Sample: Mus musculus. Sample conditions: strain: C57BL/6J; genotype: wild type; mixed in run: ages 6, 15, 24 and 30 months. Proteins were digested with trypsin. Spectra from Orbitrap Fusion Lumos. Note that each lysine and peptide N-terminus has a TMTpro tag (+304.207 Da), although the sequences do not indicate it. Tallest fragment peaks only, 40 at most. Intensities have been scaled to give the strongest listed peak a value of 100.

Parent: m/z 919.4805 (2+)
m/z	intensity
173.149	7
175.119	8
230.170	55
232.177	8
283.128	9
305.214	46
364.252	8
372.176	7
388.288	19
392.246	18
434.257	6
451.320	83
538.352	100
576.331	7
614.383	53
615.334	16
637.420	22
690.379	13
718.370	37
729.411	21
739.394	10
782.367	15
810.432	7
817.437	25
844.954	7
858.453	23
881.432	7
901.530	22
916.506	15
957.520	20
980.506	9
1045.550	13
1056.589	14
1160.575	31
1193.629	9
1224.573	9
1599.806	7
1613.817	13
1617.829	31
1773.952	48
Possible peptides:
1. SM[+15.9949]QDVVEDYK 99%
Modifications: oxidation on M2
Formula: C67[13C]14H130N14[15N]4O27S
Calculated mass: 1836.9425 Da
Explained intensity: 51%
Backbone bonds with an ion: 7 of 9
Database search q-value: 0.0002
Residues whose order the peaks leave open: M2-D4
Ion assignments: 305.214 = intact tag, 364.252 = a1, 392.246 = b1, 451.320 = y1, 614.383 = y2, 718.370 = b4-CH4SO, 729.411 = y3, 782.367 = b4, 817.437 = b5-CH4SO, 858.453 = y4, 881.432 = b5, 916.506 = b6-CH4SO, 957.520 = y5, 980.506 = b6, 1045.550 = b7-CH4SO, 1056.589 = y6, 1160.575 = b8-CH4SO, 1224.573 = b8